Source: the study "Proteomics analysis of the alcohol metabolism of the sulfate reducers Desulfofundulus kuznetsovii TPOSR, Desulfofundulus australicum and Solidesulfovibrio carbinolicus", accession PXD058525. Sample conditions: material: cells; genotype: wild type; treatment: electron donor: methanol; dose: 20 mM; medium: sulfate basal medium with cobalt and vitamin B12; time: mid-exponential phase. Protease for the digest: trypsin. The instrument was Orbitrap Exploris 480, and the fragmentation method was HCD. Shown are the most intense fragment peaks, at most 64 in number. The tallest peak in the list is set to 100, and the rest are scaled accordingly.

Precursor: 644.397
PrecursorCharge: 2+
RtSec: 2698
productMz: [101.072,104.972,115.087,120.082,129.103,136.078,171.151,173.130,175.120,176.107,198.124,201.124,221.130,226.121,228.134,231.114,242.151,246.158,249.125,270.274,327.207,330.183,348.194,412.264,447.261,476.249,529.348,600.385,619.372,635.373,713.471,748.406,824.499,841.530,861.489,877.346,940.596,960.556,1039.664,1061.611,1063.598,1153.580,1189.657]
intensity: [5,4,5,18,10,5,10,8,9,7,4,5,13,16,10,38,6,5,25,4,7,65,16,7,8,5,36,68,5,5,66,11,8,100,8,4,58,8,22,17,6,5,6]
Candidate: FTVVQIAGLIAR
Confidence: confident
Alternatives: none
Modifications: none
Chemical formula: C60H102N16O15
Matched intensity: 80%
Order not shown by the fragments: F1-T2, G8-I10
Assignments: 101.072 -> imm(Q) | 120.082 -> imm(F) | 173.130 -> internal TV-28 | 175.120 -> y1 | 201.124 -> internal TV | 221.130 -> a2 | 228.134 -> internal VQ | 231.114 -> b2-18 | 242.151 -> internal QI | 246.158 -> y2 | 249.125 -> b2 | 327.207 -> internal VVQ | 330.183 -> b3-18 | 348.194 -> b3 | 447.261 -> b4 | 529.348 -> y5 | 600.385 -> y6 | 713.471 -> y7 | 824.499 -> y8-17 | 841.530 -> y8 | 940.596 -> y9 | 1039.664 -> y10
Likely also present: PQTVIELLMSR, charge 2, m/z 643.86; its peaks: 226.121 -> b2 | 748.406 -> y6 | 861.489 -> y7 | 960.556 -> y8 | 1061.611 -> y9